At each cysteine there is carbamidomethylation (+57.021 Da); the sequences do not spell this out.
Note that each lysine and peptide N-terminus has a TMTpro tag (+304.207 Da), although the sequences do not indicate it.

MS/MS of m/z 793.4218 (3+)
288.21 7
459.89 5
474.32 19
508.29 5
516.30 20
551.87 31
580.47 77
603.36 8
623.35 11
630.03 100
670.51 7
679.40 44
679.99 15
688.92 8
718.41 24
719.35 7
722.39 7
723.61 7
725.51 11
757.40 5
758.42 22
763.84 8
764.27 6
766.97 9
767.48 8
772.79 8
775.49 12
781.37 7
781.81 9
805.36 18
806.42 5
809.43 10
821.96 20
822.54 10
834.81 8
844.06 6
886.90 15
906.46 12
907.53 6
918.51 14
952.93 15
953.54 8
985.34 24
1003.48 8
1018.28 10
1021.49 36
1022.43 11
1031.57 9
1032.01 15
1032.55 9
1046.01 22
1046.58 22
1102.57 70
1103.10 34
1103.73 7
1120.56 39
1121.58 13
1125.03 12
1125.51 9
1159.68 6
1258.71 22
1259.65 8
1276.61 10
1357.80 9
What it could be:
- VLTNADLAGVVDTSDEWIR - 99%
Modified residues: only the fixed ones; Molecular formula: C98[13C]7H169N25[15N]2O35; Matched intensity: 65%; Bond coverage: 13 of 18; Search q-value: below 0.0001; From protein: Beta-ketoacyl-[acyl-carrier-protein] synthase III (fabH, A0A291QJE7); Residues: 17-35; Organism: Streptomyces formicae; Neutral mass: 2377.244 Da
Ions assigned:
m/z 288.21: y2
m/z 459.89: b6^2
m/z 474.32: y3
m/z 551.87: b8^2 or y9-H2O^2
m/z 580.47: b9^2
m/z 603.36: y4
m/z 630.03: b10^2
m/z 670.51: b11-H2O^2
m/z 679.40: b11^2
m/z 718.41: y5
m/z 719.35: y5 M+1
m/z 775.49: a5
m/z 805.36: y6
m/z 806.42: y6 M+1
m/z 821.96: b14-H2O^2
m/z 906.46: y7
m/z 907.53: y7 M+1
m/z 918.51: b6
m/z 952.93: b16^2
m/z 1003.48: y8-H2O
m/z 1021.49: y8
m/z 1022.43: y8 M+1
m/z 1031.57: b7
m/z 1046.01: b17^2
m/z 1102.57: b18^2
m/z 1120.56: y9
m/z 1121.58: y9 M+1
m/z 1159.68: b9
m/z 1258.71: b10
m/z 1276.61: y11
m/z 1357.80: b11

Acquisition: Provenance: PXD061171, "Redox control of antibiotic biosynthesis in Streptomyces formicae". The material is from Streptomyces formicae. Peptides were generated by digestion with trypsin. Instrument: Orbitrap Eclipse; fragmentation: CID. Fragment m/z values are accurate only to about 0.5.